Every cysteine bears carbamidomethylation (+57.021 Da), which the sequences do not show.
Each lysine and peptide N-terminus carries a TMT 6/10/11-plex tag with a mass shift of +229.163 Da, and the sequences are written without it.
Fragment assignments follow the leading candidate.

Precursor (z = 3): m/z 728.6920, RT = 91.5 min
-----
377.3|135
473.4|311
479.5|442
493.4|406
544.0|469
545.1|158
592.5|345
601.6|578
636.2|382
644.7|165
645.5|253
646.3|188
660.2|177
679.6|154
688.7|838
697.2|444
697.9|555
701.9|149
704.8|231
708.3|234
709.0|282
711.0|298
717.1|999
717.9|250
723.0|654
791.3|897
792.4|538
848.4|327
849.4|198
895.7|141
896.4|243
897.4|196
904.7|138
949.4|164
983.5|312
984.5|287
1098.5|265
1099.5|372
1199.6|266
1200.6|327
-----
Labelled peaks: y6 = 646.3 | y8 = 896.4 | y9 = 983.5 | y10 = 1098.5 | y11 = 1199.6 | y13^2 = 697.2 | y17^2 = 904.7 | b1 = 377.3 | b5 = 791.3 | b6 = 848.4 | b7^2 = 493.4 | b8^2 = 544.0 | b9^2 = 601.6 | b10^2 = 644.7 | b9-18^2 = 592.5 | prec-18^3 = 723.0 | b5 13C = 792.4 | b6 13C = 849.4
Top candidate: FPMADGHTDSYSTSAVLR - almost certain
PTMs: only the fixed ones; Formula: C92[13C]4H147N24[15N]O31S; Calculated monoisotopic mass: 2183.0520 Da; Intensity explained: 48%; Cleavages seen: 8 of 17; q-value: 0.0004; Protein match: Liprin-alpha-1 (PPFIA1, Q13136); Location: 536-553; Taxon: Homo sapiens; Order not fixed by the main ion series: P2-D5, Y11-S12, T13-R18

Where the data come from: In terms of species, the sample is from Homo sapiens. Conditions of this sample: run type: fraction series; strain: Jurkat; material: cells; health: T-cell acute lymphoblastic leukemia cell line; time: 4 hours; tmt channels: vehicle (DMSO) x3, ALV1 1 µM, ALV2 1 µM; fraction: 1. Cleaved with trypsin. Setup: Orbitrap Fusion Lumos, CID. Fragments were measured at unit resolution, so match them within 0.5 m/z.